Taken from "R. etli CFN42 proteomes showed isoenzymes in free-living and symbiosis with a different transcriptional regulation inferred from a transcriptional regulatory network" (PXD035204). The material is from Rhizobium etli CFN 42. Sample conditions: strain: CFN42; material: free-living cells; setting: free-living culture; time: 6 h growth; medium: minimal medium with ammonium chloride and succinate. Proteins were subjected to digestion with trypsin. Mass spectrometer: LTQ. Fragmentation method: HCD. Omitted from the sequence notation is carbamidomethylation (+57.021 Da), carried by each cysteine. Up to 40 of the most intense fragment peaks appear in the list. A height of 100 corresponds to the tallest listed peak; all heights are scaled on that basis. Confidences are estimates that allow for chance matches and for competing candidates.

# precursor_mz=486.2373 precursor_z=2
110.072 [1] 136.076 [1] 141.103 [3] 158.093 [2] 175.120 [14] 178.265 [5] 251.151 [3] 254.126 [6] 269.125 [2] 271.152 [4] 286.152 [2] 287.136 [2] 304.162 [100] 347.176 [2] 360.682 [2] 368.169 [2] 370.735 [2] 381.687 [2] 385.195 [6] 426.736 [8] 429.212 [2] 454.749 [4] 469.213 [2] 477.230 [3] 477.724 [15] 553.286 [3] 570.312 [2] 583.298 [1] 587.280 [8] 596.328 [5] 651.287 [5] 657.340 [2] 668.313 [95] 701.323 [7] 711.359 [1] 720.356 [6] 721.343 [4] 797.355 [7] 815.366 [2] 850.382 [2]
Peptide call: NRNPADER 0.99
Modified residues: none; Elemental formula: C37H62N16O15; Bonds covered: 6 of 7; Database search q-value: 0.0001; Protein's organism: Rhizobium etli; Measured neutral mass: 970.460 Da; Order taken from the database: P4-A5
Explained peaks: y1-NH3 at 158.093, y1 at 175.120, b2-NH3 at 254.126, b2 at 271.152, y2-H2O at 286.152, y2-NH3 at 287.136, y2 at 304.162, b3-NH3 at 368.169, b3 at 385.195, y7^2 at 429.212, p-H2O^2 at 477.230, p-NH3^2 at 477.724, b5 at 553.286, y5 at 587.280, b6-NH3 at 651.287, b6 at 668.313, y6 at 701.323, b7 at 797.355